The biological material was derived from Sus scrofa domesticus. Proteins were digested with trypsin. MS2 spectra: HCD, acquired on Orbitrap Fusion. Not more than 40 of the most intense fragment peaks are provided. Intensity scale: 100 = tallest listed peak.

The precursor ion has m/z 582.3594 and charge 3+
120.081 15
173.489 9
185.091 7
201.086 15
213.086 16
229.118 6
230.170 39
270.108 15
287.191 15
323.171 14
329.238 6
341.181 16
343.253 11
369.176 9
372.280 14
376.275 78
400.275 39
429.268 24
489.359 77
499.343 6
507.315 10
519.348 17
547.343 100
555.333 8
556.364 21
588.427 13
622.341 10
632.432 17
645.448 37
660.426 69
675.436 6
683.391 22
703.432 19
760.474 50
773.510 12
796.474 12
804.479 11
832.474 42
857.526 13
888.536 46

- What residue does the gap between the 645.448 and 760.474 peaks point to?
  The two peaks differ by 115.026; this matches asparagine (N) with deamidation, residue mass 115.027.

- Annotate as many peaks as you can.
  y1 +K[TMT6plex] (376.28) | y2 +I (489.36) | y3 +V (588.43) | y4 +G (645.45) | y5 +N[Deamidated] (760.47) | y6 +P (857.53) | y6^2 (429.27) | b1 +[TMT6plex]-G (287.19) | b2 +L (400.28) | b3 +F (547.34) | b4 +I (660.43) | b5 +I (773.51) | b6 +D (888.54) | a2 (372.28) | a3 (519.35) | a4 (632.43) | internal DP-CO (185.09) | internal DP (213.09) | internal ID (229.12) | internal PN[Deamidated]G (270.11) | internal PN[Deamidated]GV (369.18) | imm. F (120.08) | intact tag (230.17)

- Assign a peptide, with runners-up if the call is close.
    [TMT6plex]-GLFIIDPN[Deamidated]GVIK[TMT6plex] (very high)

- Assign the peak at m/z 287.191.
  That's b1 at m/z 287.191, in other words the first residue (G), charge 1+.

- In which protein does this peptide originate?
  Thioredoxin-dependent peroxide reductase, mitochondrial (PRDX3, A0A8D1EPU4), residues 191 to 202 (shared; other genes: 1).

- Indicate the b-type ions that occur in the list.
  b1, b2, b3, b4, b5 and b6.

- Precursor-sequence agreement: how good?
  Calc. m/z 582.3586, error +1.3 ppm.